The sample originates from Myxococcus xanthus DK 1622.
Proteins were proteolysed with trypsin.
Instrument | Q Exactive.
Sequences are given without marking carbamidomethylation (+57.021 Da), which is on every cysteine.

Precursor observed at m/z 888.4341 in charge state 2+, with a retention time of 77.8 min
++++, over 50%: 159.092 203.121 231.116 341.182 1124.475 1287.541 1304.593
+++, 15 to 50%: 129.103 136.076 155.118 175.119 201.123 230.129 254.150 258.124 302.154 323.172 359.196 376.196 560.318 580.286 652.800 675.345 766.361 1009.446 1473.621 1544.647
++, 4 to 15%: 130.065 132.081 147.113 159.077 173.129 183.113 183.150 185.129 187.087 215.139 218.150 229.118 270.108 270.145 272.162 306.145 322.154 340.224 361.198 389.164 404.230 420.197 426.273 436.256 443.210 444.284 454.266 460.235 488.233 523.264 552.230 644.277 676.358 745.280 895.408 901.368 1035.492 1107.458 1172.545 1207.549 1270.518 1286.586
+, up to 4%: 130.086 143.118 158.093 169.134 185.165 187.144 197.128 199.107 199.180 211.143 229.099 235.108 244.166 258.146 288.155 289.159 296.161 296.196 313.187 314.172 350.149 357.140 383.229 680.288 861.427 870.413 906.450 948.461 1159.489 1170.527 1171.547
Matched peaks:
147.113: y1 +K
218.150: y2 +A
404.230: y3 +W
560.318: y5 +GV
675.345: y6 +N[Deamidated]
861.427: y7 +W
948.461: y8 +S
1035.492: y9 +S
1207.549: y11 +GD
1304.593: y12 +P
652.800: y12²⁺
159.077: b2 +AS
272.162: b3 +I
359.196: b4 +S
129.103: y1-H2O
130.086: y1-NH3
201.123: y2-NH3
1286.586: y12-H2O
254.150: b3-H2O
341.182: b4-H2O
454.266: b5-H2O
244.166: a3
270.108: PGD internal
270.145: SIS-H2O internal
288.155: SIS internal
357.140: PGDS internal
159.092: imm W
Peptide matches:
  ASISLPGDSSWN[Deamidated]GVWAK 99%
Modifications: deamidation on N12 | Molecular formula: C80H118N20O26 | Calculated monoisotopic mass: 1774.8526 Da | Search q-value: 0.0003 | Protein match: Lipoprotein (MXAN_5293, Q1D1M8) | Protein's organism: Myxococcus xanthus